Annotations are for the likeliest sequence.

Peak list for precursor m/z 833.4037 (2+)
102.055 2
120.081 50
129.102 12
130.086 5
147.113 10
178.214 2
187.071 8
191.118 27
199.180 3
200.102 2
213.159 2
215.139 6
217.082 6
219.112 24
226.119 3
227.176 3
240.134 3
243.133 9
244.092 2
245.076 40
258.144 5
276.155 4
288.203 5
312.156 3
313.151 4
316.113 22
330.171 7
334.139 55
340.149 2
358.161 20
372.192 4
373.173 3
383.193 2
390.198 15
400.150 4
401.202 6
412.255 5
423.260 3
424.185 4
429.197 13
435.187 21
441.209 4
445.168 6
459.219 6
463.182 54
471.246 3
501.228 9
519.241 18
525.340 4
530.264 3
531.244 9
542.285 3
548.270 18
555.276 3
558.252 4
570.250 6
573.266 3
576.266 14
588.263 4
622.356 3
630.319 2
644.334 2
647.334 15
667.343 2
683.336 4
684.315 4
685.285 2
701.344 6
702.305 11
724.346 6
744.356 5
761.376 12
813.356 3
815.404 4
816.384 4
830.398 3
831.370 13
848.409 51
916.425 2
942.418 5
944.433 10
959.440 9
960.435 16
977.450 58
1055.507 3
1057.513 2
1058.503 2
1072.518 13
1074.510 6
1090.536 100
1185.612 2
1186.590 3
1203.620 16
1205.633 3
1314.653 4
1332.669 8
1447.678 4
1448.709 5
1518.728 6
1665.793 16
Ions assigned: 102.055 = imm. E | 120.081 = imm. F | 129.102 = y1-H2O | 130.086 = y1-NH3 | 147.113 = y1 | 187.071 = internal-AD | 191.118 = a2 | 199.180 = internal-IL-CO | 215.139 = internal-EI-CO | 217.082 = internal-ES | 219.112 = b2 | 227.176 = internal-IL | 243.133 = internal-EI | 244.092 = internal-EN | 245.076 = internal-DE | 258.144 = y2-H2O | 276.155 = y2 | 316.113 = internal-ADE | 334.139 = b3 | 340.149 = internal-DEI-H2O | 358.161 = internal-DEI | 373.173 = y3-NH3 | 390.198 = y3 | 429.197 = internal-ADEI | 435.187 = a4 | 445.168 = b4-H2O | 459.219 = internal-ESNK | 463.182 = b4 | 471.246 = internal-DEIL | 501.228 = y4-H2O | 519.241 = y4 | 548.270 = a5 | 558.252 = b5-H2O | 576.266 = b5 | 647.334 = y5 | 724.346 = y12^2+ | 744.356 = y6-NH3 | 761.376 = y6 | 830.398 = y7-H2O | 848.409 = y7 | 959.440 = y8-H2O | 977.450 = y8 | 1072.518 = y9-H2O | 1090.536 = y9 | 1185.612 = y10-H2O | 1186.590 = y10-NH3 | 1203.620 = y10 | 1314.653 = y11-H2O | 1332.669 = y11 | 1447.678 = y12 | 1518.728 = y13 | 1665.793 = parent
Rank 1: FADEILESNKENEK
ID confidence: high, 99%
Modified residues: none
Molecular formula: C71H112N18O28
Calculated mass: 1664.7893 Da
Share of listed intensity explained: 80%
Backbone bonds with an ion: 13 of 13
Measured neutral mass: 1664.793 Da

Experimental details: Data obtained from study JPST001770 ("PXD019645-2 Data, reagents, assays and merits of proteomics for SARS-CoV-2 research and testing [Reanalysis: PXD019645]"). The digesting enzyme was trypsin. Acquired on Orbitrap Fusion Lumos.